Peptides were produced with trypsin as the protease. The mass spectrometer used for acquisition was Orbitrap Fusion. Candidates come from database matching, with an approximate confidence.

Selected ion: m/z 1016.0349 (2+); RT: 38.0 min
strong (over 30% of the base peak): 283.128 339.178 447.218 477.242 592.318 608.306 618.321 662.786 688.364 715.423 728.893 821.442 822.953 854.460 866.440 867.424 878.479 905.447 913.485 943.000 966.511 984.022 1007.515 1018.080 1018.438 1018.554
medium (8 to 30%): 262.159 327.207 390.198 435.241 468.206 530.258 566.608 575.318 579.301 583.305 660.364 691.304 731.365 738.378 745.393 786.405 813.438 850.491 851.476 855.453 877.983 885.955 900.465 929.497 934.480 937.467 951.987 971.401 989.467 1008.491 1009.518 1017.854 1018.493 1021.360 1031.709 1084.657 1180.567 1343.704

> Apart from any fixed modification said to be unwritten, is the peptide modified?
No, there is none to report.

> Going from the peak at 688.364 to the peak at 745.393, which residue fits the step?
It works out to 57.029, which fits glycine (G) (residue mass 57.021).

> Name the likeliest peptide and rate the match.
- FELANIGHVIAQYKGENK [near certain]

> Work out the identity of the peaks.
{"b3": 390.20, "y4": 447.22, "int. QYKG": 477.24, "y5": 575.32, "b6": 688.36, "b13^2+": 728.89, "y6": 738.38, "b7": 745.39, "b15^2+": 821.44, "y7": 866.44, "y16^2+": 877.98, "b16^2+": 885.96, "b17-NH3^2+": 934.48, "y8": 937.47, "b17^2+": 943.00, "prec-NH3^2+": 1007.52, "y12": 1343.70}

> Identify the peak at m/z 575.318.
At m/z 575.318: y5, corresponding to the last 5 residues (KGENK), charge 1+.

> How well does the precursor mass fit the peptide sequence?
The calculated m/z is 1016.0365, so the error is -1.6 ppm.

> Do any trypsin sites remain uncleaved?
Cleavage did not occur after K14; the total is 1.